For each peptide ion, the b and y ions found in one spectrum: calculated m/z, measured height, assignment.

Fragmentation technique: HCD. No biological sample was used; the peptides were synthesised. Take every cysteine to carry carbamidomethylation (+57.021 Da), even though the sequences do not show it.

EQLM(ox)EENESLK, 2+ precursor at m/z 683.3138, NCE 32
[
(147.11, 23.85) [y1]
(258.11, 41.41) [b2]
(260.20, 13.51) [y2]
(347.23, 28.00) [y3]
(371.19, 8.01) [b3]
(476.27, 11.49) [y4]
(498.22, 15.88) [y8++]
(554.76, 23.08) [y9++]
(590.31, 33.59) [y5]
(719.36, 41.60) [y6]
(848.40, 100.00) [y7]
(995.43, 68.70) [y8]
(1108.52, 44.60) [y9]
]

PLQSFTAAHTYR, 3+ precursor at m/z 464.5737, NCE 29
[
(175.12, 93.70) [y1]
(211.14, 88.82) [b2]
(288.65, 42.24) [y4++]
(324.17, 33.57) [y5++]
(338.18, 17.64) [y2]
(339.20, 44.04) [b3]
(359.69, 17.61) [y6++]
(410.21, 48.56) [y7++]
(426.23, 16.06) [b4]
(439.23, 74.76) [y3]
(477.25, 19.35) [b9++]
(483.74, 45.65) [y8++]
(527.26, 100.00) [y9++]
(527.77, 42.92) [b10++]
(576.29, 64.75) [y4]
(647.33, 60.69) [y5]
(647.83, 69.73) [y11++]
(718.36, 54.15) [y6]
(745.39, 11.73) [b7]
(819.41, 50.10) [y7]
(966.48, 36.06) [y8]
(1053.51, 40.16) [y9]
]

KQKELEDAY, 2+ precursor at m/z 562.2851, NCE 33
[
(182.08, 100.00) [y1]
(253.12, 31.10) [y2]
(257.16, 9.50) [b2]
(257.65, 0.63) [b4++]
(314.19, 1.94) [b5++]
(368.15, 3.42) [y3]
(378.72, 13.33) [b6++]
(385.26, 6.63) [b3]
(436.23, 33.42) [b7++]
(471.75, 22.33) [b8++]
(497.19, 1.59) [y4]
(514.30, 8.00) [b4]
(627.38, 12.61) [b5]
(756.43, 27.00) [b6]
(867.41, 8.72) [y7]
(871.45, 18.65) [b7]
(942.49, 21.72) [b8]
(995.47, 4.03) [y8]
]

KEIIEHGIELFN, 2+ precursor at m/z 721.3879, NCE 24
[
(133.06, 4.44) [y1]
(258.14, 2.87) [b2]
(280.13, 21.46) [y2]
(371.23, 6.20) [b3]
(393.21, 7.14) [y3]
(404.22, 1.88) [b7++]
(460.76, 3.07) [b8++]
(484.31, 8.49) [b4]
(522.26, 4.93) [y4]
(525.28, 40.89) [b9++]
(581.83, 94.58) [b10++]
(613.36, 6.71) [b5]
(635.34, 0.74) [y5]
(655.36, 100.00) [b11++]
(692.36, 2.18) [y6]
(750.41, 11.95) [b6]
(807.44, 1.86) [b7]
(829.42, 6.99) [y7]
(920.52, 14.33) [b8]
(958.46, 4.72) [y8]
(1049.56, 16.09) [b9]
(1071.55, 3.47) [y9]
(1162.65, 18.70) [b10]
(1184.63, 3.28) [y10]
(1309.72, 1.65) [b11]
(1313.67, 3.22) [y11]
]

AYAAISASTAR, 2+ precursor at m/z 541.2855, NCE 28
[
(175.12, 3.33) [y1]
(235.11, 67.24) [b2]
(246.16, 1.73) [y2]
(296.66, 0.23) [y6++]
(306.14, 77.05) [b3]
(347.20, 3.71) [y3]
(353.20, 5.76) [y7++]
(377.18, 47.12) [b4]
(388.72, 0.81) [y8++]
(424.24, 1.63) [y9++]
(434.24, 14.55) [y4]
(490.27, 6.30) [b5]
(505.27, 22.24) [y5]
(505.77, 1.60) [y10++]
(577.30, 1.55) [b6]
(592.30, 100.00) [y6]
(648.34, 0.39) [b7]
(705.39, 46.90) [y7]
(776.43, 35.77) [y8]
(847.46, 48.78) [y9]
(1010.53, 0.44) [y10]
]

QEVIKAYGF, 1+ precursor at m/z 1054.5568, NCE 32
[
(258.11, 57.76) [b2]
(357.18, 100.00) [b3]
(470.26, 41.89) [b4]
(585.30, 49.46) [y5]
(598.36, 12.30) [b5]
(669.39, 52.73) [b6]
(698.39, 18.49) [y6]
(832.46, 15.15) [b7]
]